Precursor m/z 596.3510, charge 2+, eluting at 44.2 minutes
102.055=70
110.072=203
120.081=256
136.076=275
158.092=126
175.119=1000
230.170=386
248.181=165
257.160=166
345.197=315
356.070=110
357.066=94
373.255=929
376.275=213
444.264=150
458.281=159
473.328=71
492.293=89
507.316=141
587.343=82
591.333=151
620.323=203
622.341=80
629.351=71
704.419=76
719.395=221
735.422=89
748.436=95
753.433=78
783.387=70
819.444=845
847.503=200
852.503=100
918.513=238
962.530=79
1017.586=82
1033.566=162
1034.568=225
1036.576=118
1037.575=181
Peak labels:
immonium F 120.081
y1-NH3 158.092
y1 175.119
intact tag 230.170
y2-NH3 257.160
b1 345.197
y3 373.255
b2 444.264
parent-H2O^2 587.343
b3 591.333
b4 704.419
y6 748.436
b5 819.444
y7 847.503
b6 918.513
b7 1017.586
Likeliest peptide: [TMT6plex]-DVFLDVVR - near certain, 99%
Modified residues: a TMT 6/10/11-plex tag on the N-terminus
Formula: C52[13C]4H91N12[15N]O15
Monoisotopic mass: 1190.6862 Da
Share of listed intensity explained: 61%
Neutral mass: 1190.687 Da
Stretches of unproven order: none

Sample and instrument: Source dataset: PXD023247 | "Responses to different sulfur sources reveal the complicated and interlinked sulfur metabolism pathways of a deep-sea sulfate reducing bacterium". Material from Oceanidesulfovibrio marinus was analysed. Sample details: run type: fraction series; strain: CS1; material: cells. Digestion: trypsin. Fragmentation was carried out by HCD, with Q Exactive Plus as the instrument.